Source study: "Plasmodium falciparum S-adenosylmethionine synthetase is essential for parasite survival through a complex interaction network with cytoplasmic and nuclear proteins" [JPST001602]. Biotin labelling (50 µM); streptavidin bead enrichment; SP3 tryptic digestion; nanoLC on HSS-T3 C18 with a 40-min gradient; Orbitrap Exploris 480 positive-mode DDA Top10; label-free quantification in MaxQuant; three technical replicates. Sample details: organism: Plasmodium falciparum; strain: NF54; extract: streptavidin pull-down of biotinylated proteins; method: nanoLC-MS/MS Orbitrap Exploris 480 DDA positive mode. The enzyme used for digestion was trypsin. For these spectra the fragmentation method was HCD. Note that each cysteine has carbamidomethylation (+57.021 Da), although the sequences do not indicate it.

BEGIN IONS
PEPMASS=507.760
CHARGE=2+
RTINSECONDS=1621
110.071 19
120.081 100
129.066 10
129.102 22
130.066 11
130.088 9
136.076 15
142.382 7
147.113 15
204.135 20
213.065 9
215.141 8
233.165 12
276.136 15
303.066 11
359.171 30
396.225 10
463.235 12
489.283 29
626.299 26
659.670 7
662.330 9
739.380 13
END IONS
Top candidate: GAFLYANMK, probability 0.99
Intensity explained: 57%
Backbone bonds with an ion: 5 of 8
Residues the ladder does not order: G1-A2, A6-M8
Assigned peaks:
120.08 immonium F
129.07 b2
129.10 y1-H2O
130.09 y1-NH3
136.08 immonium Y
147.11 y1
276.14 b3
463.24 y4
626.30 y5
739.38 y6